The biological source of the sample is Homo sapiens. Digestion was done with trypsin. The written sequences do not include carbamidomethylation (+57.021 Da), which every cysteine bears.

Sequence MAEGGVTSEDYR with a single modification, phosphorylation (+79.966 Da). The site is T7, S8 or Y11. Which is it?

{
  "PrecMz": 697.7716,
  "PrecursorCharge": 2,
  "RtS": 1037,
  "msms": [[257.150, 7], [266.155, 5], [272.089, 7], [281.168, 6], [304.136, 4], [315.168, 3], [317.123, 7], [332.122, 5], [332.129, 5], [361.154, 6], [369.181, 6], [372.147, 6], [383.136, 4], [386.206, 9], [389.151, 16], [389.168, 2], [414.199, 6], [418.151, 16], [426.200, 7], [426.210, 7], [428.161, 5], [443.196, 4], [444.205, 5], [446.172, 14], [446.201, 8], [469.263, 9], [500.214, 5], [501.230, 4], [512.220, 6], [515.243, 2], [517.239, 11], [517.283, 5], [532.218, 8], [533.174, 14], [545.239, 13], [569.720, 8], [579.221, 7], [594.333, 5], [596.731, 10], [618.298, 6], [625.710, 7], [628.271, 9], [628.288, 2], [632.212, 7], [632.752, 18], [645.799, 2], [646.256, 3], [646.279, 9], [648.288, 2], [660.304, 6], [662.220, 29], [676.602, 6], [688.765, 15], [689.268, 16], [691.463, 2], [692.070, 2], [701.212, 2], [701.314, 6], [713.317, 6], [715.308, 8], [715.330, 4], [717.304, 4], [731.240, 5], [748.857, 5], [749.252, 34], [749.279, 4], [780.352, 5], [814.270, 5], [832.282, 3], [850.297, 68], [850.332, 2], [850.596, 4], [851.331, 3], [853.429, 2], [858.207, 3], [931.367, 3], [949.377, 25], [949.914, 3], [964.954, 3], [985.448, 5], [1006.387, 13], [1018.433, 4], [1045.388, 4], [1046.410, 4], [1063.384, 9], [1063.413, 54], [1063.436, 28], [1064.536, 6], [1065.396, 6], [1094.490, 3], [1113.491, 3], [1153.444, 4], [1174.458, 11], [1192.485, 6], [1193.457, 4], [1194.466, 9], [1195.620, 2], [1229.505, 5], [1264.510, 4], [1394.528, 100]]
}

site: Y11 | peptide: MAEGGVTSEDY[Phospho]R. The observation of y2 at 418.151, y3 at 533.174 and y4 at 662.220 is consistent with Y11 and inconsistent with S8. It is Y11, and not T7, that fits y2 at 418.151, y4 at 662.220 and y5 at 749.252.

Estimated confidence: very high, 99%
What each peak is: 304.136 is a3; 315.168 is internal-GGVT; 332.129 is b3; 361.154 is a4; 389.151 is b4; 418.151 is y2; 428.161 is b5-H2O; 446.172 is b5; 532.218 is y9++; 533.174 is y3; 545.239 is b6; 596.731 is y10++; 618.298 is a7; 628.271 is b7-H2O; 646.279 is b7; 662.220 is y4; 688.765 is prec-H2O++; 689.268 is prec-NH3++; 715.308 is b8-H2O; 731.240 is y5-H2O; 749.252 is y5; 832.282 is y6-H2O; 850.297 is y6; 931.367 is y7-H2O; 949.377 is y7; 1006.387 is y8; 1045.388 is y9-H2O; 1063.413 is y9; 1174.458 is y10-H2O; 1394.528 is prec